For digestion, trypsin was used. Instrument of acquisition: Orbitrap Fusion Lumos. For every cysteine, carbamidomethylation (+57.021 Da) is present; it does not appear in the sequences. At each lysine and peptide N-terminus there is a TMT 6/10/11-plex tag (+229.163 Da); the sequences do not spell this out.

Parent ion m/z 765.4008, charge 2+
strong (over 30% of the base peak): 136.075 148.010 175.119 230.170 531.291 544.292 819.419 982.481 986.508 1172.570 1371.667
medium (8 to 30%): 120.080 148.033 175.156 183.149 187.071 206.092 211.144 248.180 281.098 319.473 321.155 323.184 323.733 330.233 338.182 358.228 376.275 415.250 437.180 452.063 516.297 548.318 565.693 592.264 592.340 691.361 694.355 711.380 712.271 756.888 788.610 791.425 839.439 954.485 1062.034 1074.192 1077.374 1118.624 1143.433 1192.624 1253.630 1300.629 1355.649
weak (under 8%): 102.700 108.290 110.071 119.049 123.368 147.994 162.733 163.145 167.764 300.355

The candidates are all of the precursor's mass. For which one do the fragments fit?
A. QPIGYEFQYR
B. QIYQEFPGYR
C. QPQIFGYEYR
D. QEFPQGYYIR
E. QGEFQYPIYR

It's E: QGEFQYPIYR.

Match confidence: near certain
Ions assigned: Imm-F at 120.080; Imm-Y at 136.075; y1 at 175.119; int. PI-28 at 183.149; int. GE at 187.071; int. PI at 211.144; tag ion at 230.170; y2-17 at 321.155; a1 at 330.233; y2 at 338.182; b1 at 358.228; b2 at 415.250; a3 at 516.297; y4-17 at 531.291; b3 at 544.292; y4 at 548.318; b4 at 691.361; y5-17 at 694.355; y5 at 711.380; precursor-17(2+) at 756.888; a5 at 791.425; b5 at 819.419; y6 at 839.439; a6 at 954.485; b6 at 982.481; y7 at 986.508; y9 at 1172.570; b8 at 1192.624